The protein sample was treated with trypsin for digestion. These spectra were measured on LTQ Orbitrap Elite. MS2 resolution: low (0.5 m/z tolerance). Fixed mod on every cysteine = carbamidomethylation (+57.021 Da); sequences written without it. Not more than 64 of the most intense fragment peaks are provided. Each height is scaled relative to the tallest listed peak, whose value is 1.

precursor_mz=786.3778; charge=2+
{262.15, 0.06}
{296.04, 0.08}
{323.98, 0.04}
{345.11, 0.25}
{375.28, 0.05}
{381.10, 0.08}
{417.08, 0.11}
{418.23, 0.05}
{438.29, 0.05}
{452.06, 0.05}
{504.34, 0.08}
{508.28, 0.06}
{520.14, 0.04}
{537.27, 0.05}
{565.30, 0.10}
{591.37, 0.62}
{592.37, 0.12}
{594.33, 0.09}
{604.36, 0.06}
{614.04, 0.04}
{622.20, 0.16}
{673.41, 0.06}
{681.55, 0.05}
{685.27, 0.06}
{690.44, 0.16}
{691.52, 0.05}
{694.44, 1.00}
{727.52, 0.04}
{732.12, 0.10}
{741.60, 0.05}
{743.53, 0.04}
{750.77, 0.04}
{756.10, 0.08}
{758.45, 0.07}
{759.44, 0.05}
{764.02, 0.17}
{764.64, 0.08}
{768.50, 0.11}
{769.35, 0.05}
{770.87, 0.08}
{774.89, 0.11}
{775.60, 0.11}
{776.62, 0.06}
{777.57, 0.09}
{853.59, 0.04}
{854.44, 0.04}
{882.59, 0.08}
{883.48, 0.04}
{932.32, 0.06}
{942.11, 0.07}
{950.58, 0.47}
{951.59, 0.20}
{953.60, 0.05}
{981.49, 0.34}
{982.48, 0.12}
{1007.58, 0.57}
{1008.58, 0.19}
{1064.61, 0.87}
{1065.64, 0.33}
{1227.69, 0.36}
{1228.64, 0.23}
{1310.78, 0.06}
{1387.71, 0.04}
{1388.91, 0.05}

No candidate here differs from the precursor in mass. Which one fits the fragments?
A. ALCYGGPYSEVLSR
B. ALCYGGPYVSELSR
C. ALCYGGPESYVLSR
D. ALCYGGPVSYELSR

B, namely ALCYGGPYVSELSR. Matching the b and y ions to the spectrum gives 19 for A, 21 for B, 17 for C and 17 for D.

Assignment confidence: 99%
Fragment ions: y2 262.15, y3 375.28, y4 504.34, y5 591.37, y6 690.44, y7 853.59, y8 950.58, y9 1007.58, y10 1064.61, y11 1227.69, y12 1387.71, y12++ 694.44, b3 345.11, b4 508.28, b5 565.30, b6 622.20, b9 981.49, b12 1310.78, y6-NH3 673.41, b6-H2O 604.36, a5 537.27, a6 594.33, a8 854.44, a9 953.60, precursor-H2O++ 777.57, y5 isotope 592.37, y6 isotope 691.52, y8 isotope 951.59, b9 isotope 982.48, y9 isotope 1008.58, y10 isotope 1065.64, y11 isotope 1228.64